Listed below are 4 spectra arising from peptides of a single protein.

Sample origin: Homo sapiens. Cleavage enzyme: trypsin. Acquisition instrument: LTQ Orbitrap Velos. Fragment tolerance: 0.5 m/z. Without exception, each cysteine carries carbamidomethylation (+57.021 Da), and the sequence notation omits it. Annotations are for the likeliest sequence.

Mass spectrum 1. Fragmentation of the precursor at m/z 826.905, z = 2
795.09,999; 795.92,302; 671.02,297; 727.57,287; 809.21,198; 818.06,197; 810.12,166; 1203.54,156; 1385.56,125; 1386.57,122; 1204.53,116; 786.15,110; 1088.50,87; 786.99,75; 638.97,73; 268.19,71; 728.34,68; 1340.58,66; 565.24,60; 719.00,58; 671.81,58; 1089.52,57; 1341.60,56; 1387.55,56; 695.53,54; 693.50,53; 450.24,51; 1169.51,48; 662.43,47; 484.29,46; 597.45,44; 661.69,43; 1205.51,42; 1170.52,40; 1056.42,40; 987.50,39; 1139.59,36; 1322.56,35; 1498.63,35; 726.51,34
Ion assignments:
y2	268.19
y4	484.29
y5	597.45
y6	726.51
y8	987.50
y9	1088.50
y10	1203.54
y11	1340.58
y11^2+	671.02
y12^2+	727.57
b4	450.24
b5	565.24
b9	1056.42
b10	1169.51
b12	1385.56
b13	1498.63
y11-H2O	1322.56
parent-H2O^2+	818.06
y9 M+1	1089.52
b10 M+1	1170.52
y10 M+1	1204.53
y11 M+1	1341.60
b12 M+1	1386.57
Sequences that fit:
- AQLHDTNM[Oxidation]ELTDLK[Label:13C(6)15N(2)]: firm, 99%

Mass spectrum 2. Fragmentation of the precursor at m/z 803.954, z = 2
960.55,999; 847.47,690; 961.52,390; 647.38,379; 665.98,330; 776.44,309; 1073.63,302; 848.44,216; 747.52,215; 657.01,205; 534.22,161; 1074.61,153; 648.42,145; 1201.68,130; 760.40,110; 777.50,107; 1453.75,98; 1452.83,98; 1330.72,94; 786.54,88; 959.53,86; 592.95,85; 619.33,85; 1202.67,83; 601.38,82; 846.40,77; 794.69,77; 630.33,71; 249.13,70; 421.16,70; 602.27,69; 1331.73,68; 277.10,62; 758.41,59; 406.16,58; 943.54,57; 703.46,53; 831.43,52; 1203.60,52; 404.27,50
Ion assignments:
y3	404.27
y5	647.38
y6	776.44
y7	847.47
y8	960.55
y9	1073.63
y10	1201.68
y10^2+	601.38
y11	1330.72
y11^2+	665.98
y12^2+	747.52
b2	277.10
b3	406.16
b4	534.22
b6	760.40
b7	831.43
b10	1203.60
b12	1452.83
y6-H2O	758.41
y11-H2O^2+	657.01
a2	249.13
a5	619.33
y5 M+1	648.42
y6 M+1	777.50
y7 M+1	848.44
y8 M+1	961.52
y10 M+1	1202.67
y11 M+1	1331.73
b12 M+1	1453.75
Sequences that fit:
- LYEQILAENEK[Label:13C(6)15N(2)]LK[Label:13C(6)15N(2)]: firm, 99%

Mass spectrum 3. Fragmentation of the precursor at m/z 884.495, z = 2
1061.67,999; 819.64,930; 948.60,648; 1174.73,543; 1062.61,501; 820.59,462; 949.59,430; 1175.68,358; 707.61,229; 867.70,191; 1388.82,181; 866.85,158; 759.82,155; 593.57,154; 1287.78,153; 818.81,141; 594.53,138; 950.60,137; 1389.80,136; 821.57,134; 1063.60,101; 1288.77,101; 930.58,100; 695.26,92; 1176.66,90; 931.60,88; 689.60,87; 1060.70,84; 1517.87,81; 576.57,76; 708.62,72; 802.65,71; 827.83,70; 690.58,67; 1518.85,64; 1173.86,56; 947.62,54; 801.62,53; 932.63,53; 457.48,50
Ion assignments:
y4	457.48
y5	593.57
y7	819.64
y8	948.60
y9	1061.67
y10	1174.73
y11	1287.78
y12	1388.82
y12^2+	695.26
y13	1517.87
y13^2+	759.82
y14^2+	827.83
b6	707.61
y7-H2O	801.62
y8-H2O	930.58
b6-H2O	689.60
b6 M+1	708.62
y9 M+1	1062.61
y11 M+1	1288.77
y12 M+1	1389.80
y13 M+1	1518.85
Sequences that fit:
- NK[Label:13C(6)15N(2)]ETLIIEPEK[Label:13C(6)15N(2)]NASR[Label:13C(6)15N(4)]: firm, 99%

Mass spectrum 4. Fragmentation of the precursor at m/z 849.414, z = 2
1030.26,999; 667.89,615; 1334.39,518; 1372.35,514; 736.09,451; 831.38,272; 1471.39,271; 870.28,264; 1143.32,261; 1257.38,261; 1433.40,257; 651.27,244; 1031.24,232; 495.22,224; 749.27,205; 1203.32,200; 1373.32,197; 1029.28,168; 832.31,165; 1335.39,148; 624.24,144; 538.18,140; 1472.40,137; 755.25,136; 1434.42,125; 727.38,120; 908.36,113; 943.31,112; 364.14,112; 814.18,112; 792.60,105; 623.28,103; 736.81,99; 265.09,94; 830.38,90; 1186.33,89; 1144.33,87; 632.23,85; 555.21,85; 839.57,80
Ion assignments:
y2	265.09
y3	364.14
y4	495.22
y5	624.24
y6	755.25
y7	870.28
y8	1030.26
y9	1143.32
y10	1257.38
y11	1372.35
y12	1471.39
y12^2+	736.09
b5	555.21
b8	943.31
b10	1203.32
b11	1334.39
b12	1433.40
y12-H2O^2+	727.38
b5-NH3	538.18
b6-NH3	651.27
b10-NH3	1186.33
y8 M+1	1031.24
y9 M+1	1144.33
b11 M+1	1335.39
y11 M+1	1373.32
b12 M+1	1434.42
y12 M+1	1472.40
Sequences that fit:
- ILVDNLCDMEMVNK[Label:2H(4)]: firm, 99%

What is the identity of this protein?
Protein phosphatase 1 regulatory subunit 12A (PPP1R12A, O14974).

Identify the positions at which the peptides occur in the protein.
ILVDNLCDMEMVNK (250-263), NKETLIIEPEKNASR (319-333), LYEQILAENEKLK (935-947), AQLHDTNMELTDLK (948-961).

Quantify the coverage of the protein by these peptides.
Out of 1030 residues, 56; that is 5%.